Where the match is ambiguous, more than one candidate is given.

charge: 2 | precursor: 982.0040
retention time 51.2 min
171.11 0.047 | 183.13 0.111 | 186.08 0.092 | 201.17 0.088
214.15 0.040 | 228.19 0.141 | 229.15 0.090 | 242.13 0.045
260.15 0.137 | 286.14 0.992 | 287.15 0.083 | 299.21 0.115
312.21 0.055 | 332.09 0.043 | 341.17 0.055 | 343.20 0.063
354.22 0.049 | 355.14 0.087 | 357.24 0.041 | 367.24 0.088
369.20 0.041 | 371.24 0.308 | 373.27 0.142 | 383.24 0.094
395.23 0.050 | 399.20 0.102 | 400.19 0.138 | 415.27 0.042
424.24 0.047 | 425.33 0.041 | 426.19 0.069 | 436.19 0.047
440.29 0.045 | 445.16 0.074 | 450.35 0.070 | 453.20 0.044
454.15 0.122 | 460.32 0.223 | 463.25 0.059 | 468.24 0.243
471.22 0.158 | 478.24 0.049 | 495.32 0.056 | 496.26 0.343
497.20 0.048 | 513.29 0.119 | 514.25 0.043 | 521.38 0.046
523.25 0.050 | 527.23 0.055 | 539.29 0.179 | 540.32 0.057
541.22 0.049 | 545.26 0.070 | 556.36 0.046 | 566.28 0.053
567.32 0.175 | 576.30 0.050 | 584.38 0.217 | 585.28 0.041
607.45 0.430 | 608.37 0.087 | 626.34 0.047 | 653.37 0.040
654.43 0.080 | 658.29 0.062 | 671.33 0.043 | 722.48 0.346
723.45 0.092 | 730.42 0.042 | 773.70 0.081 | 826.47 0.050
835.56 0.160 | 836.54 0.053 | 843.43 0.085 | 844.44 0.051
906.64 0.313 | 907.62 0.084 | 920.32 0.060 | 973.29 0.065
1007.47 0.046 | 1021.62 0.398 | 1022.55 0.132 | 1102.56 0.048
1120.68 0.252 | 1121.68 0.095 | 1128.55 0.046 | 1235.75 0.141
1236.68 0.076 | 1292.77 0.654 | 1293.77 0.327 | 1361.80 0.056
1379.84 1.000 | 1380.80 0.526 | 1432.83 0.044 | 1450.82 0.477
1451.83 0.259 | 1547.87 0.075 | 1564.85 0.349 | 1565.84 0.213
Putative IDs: {"LGDLNASGDVDAIDFSLLK": "99%"}
Mods: none; Cleavages seen: 16 of 18; Neutral mass: 1961.993 Da
Annotation: 260.15 -> y2, 373.27 -> y3, 460.32 -> y4, 607.45 -> y5, 722.48 -> y6, 835.56 -> y7, 906.64 -> y8, 1021.62 -> y9, 1120.68 -> y10, 1235.75 -> y11, 1292.77 -> y12, 1379.84 -> y13, 1450.82 -> y14, 1564.85 -> y15, 171.11 -> b2, 286.14 -> b3, 399.20 -> b4, 513.29 -> b5, 584.38 -> b6, 671.33 -> b7, 843.43 -> b9, 1128.55 -> b12, 1361.80 -> y13-H2O, 1432.83 -> y14-H2O, 1547.87 -> y15-NH3, 495.32 -> b5-H2O, 496.26 -> b5-NH3, 566.28 -> b6-H2O, 567.32 -> b6-NH3, 653.37 -> b7-H2O, 654.43 -> b7-NH3, 826.47 -> b9-NH3, 371.24 -> a4, 556.36 -> a6, 497.20 -> b5-NH3 isotope, 514.25 -> b5 isotope, 585.28 -> b6 isotope, 608.37 -> y5 isotope, 723.45 -> y6 isotope, 836.54 -> y7 isotope, 844.44 -> b9 isotope, 907.62 -> y8 isotope, 1022.55 -> y9 isotope, 1121.68 -> y10 isotope, 1236.68 -> y11 isotope, 1293.77 -> y12 isotope, 1380.80 -> y13 isotope, 1451.83 -> y14 isotope, 1565.84 -> y15 isotope

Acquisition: Sample conditions: organism: Ruminiclostridium cellulolyticum + Desulfovibrio vulgaris + Methanospirillum hungatei + Methanosaeta concilii; strain: H10 + Hildenborough + JF-1 + GP6; material: cells (quad-culture cell pellet); medium: modified VM medium with 10 g/L cellulose. The proteins were cleaved with trypsin. Peptides were fragmented with HCD and the spectra were recorded on LTQ Orbitrap Elite. Fragments were measured at unit resolution, so match them within 0.5 m/z.